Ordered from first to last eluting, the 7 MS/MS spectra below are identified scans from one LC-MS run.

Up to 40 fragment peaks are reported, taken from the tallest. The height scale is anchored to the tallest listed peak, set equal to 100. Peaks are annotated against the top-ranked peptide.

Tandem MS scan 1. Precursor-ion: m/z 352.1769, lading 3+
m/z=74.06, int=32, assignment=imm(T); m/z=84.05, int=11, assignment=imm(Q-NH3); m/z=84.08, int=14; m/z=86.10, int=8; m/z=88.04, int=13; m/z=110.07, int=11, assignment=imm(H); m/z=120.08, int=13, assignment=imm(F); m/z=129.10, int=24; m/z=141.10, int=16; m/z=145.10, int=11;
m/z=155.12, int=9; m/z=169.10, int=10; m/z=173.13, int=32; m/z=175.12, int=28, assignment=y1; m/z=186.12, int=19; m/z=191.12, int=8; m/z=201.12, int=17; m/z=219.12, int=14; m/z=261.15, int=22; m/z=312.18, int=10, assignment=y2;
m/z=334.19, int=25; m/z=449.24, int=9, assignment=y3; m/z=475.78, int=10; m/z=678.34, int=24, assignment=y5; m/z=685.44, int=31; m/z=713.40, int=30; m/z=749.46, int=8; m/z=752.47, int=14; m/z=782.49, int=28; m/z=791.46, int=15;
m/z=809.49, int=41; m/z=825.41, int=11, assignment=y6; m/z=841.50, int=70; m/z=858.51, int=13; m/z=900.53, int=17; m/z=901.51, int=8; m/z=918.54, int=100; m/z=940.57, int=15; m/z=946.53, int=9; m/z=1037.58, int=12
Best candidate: GTAFTQHHR
Probability correct: 90%
Competing matches: none close
Modified residues: none
Share of listed intensity explained: 18%
Bonds covered: 5 of 8
Protein match: Nuclear factor 1 A-type (NFIA, Q12857)

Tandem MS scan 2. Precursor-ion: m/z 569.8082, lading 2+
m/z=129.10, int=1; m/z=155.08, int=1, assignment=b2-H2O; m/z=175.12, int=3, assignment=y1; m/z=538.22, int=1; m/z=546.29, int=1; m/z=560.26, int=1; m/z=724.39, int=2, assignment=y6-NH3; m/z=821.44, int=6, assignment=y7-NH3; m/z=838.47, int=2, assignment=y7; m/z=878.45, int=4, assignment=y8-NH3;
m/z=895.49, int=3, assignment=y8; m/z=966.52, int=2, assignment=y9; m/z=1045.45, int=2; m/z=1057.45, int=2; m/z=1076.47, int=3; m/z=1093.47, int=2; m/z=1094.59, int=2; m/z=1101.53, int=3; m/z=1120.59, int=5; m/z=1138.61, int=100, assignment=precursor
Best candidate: ATAGPPNARQR
Probability correct: 90%
Competing matches: none close
Modified residues: none
Share of listed intensity explained: 84%
Bonds covered: 4 of 10
Protein match: Zinc finger CCCH domain-containing protein 4 (ZC3H4, Q9UPT8)

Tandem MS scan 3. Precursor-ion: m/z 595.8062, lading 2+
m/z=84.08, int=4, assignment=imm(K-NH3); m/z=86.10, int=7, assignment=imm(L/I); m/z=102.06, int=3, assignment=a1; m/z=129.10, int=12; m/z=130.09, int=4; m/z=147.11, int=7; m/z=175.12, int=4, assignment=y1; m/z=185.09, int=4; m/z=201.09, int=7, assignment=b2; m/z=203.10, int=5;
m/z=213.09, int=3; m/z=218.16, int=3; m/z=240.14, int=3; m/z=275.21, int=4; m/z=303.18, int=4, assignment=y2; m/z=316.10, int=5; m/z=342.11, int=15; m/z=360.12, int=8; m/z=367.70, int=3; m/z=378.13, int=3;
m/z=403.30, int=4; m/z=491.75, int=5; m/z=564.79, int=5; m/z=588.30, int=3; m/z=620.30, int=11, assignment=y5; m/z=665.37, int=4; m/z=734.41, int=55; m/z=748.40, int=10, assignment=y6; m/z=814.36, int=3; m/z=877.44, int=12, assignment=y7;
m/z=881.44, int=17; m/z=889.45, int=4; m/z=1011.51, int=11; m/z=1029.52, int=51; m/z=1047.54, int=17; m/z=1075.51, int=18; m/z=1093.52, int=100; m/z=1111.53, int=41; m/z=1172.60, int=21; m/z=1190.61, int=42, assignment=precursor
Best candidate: EAIEKSTEQR
Probability correct: 90%
Competing matches: none close
Modified residues: none
Share of listed intensity explained: 19%
Bonds covered: 6 of 9
Protein match: Bridge-like lipid transfer protein family member 3B (BLTP3B, A0JNW5)

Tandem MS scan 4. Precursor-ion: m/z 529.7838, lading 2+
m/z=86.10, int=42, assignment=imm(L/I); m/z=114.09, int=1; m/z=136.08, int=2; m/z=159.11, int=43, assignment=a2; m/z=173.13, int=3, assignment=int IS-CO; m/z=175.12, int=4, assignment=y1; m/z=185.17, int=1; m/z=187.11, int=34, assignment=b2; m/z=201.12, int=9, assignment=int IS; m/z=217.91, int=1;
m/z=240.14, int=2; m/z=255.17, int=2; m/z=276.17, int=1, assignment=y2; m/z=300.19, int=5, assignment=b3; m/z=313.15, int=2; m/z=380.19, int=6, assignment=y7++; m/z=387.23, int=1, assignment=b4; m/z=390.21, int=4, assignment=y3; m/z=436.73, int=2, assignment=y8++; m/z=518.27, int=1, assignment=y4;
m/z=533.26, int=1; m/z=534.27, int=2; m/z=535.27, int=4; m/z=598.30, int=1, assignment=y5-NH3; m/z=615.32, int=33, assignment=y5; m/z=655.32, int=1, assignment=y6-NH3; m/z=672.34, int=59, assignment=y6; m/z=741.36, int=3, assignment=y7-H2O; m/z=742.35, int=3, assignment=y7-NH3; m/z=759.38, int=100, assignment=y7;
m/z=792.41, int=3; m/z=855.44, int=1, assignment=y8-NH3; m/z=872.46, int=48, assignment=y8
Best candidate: SVISGPQNTR
Probability correct: 99%
Competing matches: none close
Modified residues: none
Share of listed intensity explained: 95%
Bonds covered: 8 of 9
Protein match: Zinc finger protein 292 (ZNF292, O60281)

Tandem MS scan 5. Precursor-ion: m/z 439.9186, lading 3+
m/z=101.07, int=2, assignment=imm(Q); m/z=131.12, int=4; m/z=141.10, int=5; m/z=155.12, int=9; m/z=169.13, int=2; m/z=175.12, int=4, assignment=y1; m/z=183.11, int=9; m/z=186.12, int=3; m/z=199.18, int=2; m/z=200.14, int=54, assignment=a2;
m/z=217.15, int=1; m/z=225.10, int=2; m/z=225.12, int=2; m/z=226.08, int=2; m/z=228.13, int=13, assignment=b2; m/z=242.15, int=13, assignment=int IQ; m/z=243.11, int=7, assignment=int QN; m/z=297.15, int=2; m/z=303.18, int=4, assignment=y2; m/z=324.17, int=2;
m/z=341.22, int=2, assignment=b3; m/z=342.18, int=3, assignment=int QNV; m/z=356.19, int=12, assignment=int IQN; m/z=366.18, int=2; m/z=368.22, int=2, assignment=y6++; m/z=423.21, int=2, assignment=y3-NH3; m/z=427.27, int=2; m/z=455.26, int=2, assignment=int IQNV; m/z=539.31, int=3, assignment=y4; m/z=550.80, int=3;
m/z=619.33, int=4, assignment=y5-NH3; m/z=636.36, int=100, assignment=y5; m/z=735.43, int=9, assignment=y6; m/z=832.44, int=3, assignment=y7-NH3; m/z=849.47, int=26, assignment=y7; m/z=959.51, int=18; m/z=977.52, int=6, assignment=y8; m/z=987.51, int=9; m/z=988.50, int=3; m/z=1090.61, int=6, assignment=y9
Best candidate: NIIQNVPVHQR
Probability correct: 99%
Competing matches: none close
Modified residues: none
Share of listed intensity explained: 77%
Bonds covered: 8 of 10
Protein match: Protein furry homolog-like (FRYL, O94915)

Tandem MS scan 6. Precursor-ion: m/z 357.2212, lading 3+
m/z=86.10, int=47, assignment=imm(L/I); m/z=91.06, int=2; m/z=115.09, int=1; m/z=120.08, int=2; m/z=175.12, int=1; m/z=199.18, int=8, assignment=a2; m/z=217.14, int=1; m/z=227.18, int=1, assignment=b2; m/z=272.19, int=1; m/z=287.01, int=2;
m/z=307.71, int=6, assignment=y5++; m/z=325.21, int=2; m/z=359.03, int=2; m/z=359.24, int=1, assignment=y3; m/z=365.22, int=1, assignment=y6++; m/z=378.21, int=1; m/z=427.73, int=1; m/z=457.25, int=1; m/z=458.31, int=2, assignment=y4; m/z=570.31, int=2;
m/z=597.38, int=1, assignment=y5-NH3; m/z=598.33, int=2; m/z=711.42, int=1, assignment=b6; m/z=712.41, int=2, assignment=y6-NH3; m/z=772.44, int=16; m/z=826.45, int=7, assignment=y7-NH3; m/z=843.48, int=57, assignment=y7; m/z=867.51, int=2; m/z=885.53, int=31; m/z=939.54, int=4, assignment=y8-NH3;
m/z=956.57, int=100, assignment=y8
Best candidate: LLNDRVLRA
Probability correct: 99%
Competing matches: none close
Modified residues: none
Share of listed intensity explained: 77%
Bonds covered: 6 of 8
Protein match: G1/S-specific cyclin-D1 (CCND1, P24385)

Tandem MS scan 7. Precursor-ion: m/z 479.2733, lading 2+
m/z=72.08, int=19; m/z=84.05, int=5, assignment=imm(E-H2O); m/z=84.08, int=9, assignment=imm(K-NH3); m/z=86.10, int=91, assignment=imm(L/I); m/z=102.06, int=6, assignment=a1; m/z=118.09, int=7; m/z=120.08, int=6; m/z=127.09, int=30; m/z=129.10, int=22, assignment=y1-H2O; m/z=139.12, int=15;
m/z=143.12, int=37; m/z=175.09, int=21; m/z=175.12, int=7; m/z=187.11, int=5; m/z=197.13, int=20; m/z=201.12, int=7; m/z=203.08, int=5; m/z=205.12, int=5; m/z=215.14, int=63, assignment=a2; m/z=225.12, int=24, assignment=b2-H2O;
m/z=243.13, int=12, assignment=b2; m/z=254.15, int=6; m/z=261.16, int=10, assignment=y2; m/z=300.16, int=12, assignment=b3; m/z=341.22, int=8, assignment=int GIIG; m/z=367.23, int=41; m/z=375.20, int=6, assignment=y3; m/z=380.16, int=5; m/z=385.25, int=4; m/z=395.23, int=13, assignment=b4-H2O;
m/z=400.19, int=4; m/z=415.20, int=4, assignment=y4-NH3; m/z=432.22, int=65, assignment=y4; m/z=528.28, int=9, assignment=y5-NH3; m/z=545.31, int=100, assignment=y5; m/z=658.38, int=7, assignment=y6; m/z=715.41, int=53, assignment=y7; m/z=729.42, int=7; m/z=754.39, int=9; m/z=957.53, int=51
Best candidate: ELGIIGNNK
Probability correct: 99%
Competing matches: none close
Modified residues: none
Share of listed intensity explained: 62%
Bonds covered: 6 of 8
Protein match: Sodium/potassium/calcium exchanger 5 (SLC24A5, Q71RS6)

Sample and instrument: Taxonomy: Homo sapiens. Conditions of this sample: extract: MHC class I immunoprecipitated peptides. Digestion enzyme: none used. Instrument: orbitrap.